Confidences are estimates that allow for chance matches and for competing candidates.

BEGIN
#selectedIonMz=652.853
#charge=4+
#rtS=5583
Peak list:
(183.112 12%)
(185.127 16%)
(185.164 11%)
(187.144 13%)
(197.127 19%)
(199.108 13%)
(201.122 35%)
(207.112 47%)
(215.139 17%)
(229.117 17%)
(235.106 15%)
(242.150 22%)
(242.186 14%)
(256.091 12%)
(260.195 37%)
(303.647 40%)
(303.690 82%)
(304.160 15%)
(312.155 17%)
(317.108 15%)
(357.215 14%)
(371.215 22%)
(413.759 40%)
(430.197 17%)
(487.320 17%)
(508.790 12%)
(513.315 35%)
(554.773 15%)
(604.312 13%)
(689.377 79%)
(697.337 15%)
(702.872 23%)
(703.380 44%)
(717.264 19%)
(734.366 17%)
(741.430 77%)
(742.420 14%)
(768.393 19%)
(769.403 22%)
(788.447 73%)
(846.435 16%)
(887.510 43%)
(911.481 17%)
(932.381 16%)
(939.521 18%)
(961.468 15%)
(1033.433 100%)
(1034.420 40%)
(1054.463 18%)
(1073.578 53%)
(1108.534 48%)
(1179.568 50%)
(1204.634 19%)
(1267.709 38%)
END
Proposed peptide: IRKDLDIENGIHMWVVSDNLLK, near certain, 99%
Modified residues: none; Calculated monoisotopic mass: 2607.3843 Da; Matched intensity: 37%; Bond coverage: 11 of 21; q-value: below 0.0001; Species: Streptococcus mutans; Observed mass: 2607.383 Da; Stretches of unproven order: I1-D4, L5-D6, I7-I11, S17-D18, L21-K22
Peak annotations: [(689.377, "y6"), (741.430, "b6"), (788.447, "y7"), (1073.578, "y9"), (887.510, "y8"), (1267.709, "b11"), (260.195, "y2"), (513.315, "b4"), (702.872, "b12(2+)"), (371.215, "b6(2+)"), (768.393, "b13(2+)"), (1204.634, "y10"), (487.320, "y4"), (317.108, "internal SDN"), (242.186, "y2-H2O"), (187.144, "y3(2+)")]

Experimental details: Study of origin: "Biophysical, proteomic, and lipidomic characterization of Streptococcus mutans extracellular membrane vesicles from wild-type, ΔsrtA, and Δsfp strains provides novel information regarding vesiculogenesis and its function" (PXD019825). The analysed material came from Streptococcus mutans serotype C. Conditions of this sample: material: cytoplasmic membrane; medium: Terleckyj defined medium; genotype: wild type. The sample was digested using trypsin. Instrument used: Q Exactive HF.